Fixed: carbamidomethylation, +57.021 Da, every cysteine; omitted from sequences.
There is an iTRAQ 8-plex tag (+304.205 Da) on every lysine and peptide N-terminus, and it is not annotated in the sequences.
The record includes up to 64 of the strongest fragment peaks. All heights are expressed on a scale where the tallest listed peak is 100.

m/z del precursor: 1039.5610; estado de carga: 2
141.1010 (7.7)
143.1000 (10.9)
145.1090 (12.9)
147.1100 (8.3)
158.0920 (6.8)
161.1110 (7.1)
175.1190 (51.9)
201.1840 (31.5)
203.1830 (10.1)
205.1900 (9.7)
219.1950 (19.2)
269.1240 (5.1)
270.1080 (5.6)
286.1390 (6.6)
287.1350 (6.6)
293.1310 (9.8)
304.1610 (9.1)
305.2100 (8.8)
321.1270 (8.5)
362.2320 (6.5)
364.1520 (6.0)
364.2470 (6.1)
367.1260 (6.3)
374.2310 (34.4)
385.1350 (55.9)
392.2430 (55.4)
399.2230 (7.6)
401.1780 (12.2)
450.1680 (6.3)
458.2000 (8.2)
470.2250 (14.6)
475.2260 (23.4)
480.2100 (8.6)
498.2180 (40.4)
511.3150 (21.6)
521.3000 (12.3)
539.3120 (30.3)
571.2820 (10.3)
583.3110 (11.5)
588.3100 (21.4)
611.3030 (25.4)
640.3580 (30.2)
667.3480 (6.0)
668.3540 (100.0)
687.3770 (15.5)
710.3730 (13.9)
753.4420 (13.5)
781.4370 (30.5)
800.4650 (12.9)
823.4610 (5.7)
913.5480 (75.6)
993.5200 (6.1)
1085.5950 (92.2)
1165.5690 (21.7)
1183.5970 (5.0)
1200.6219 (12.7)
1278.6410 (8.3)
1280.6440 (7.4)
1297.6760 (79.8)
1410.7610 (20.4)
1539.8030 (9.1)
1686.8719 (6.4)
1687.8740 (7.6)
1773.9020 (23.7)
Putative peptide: SFELPDGN[+0.9840]IIVIGNER 99%
Modified residues: deamidation on N8; Calculated mass: 2077.0998 Da; Error: +3.7 ppm; Explained intensity: 78%; Backbone bonds with an ion: 13 of 15; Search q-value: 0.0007; Measured neutral mass: 2077.107 Da
Peak labels: b3 at 668.3540 | y10 at 1085.5950 | y12 at 1297.6760 | y8 at 913.5480 | int PDGN[+0.9840] at 385.1350 | b1 at 392.2430 | y1 at 175.1190 | int PDGN[+0.9840]I at 498.2180 | b4 at 781.4370 | b2 at 539.3120 | a3 at 640.3580 | int PDGN[+0.9840]II at 611.3030 | y4 at 475.2260 | b8 at 1165.5690 | a2 at 511.3150 | y5 at 588.3100 | y13 at 1410.7610 | y6 at 687.3770 | a4 at 753.4420 | y7 at 800.4650 | y11 at 1200.6219 | b2-H2O at 521.3000 | y3-NH3 at 401.1780 | y5-NH3 at 571.2820 | y2 at 304.1610 | y14 at 1539.8030 | cleaved tag at 305.2100 | b9 at 1278.6410 | y4-NH3 at 458.2000 | int GN[+0.9840]II at 399.2230 | y15 iso1 at 1687.8740 | y12-NH3 at 1280.6440 | y1-NH3 at 158.0920 | y2-NH3 at 287.1350 | int GN[+0.9840]I at 286.1390 | y15 at 1686.8719 | b6 at 993.5200 | a1 at 364.2470 | int PDG at 270.1080 | y11-NH3 at 1183.5970

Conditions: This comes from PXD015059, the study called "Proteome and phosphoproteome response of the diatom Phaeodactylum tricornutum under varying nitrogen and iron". Sample organism: Phaeodactylum tricornutum. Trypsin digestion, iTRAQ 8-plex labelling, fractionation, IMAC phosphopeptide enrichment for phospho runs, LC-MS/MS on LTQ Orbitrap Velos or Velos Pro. Experimental condition: material: cells. Proteins were proteolysed with trypsin. The spectra were recorded on LTQ Orbitrap Velos.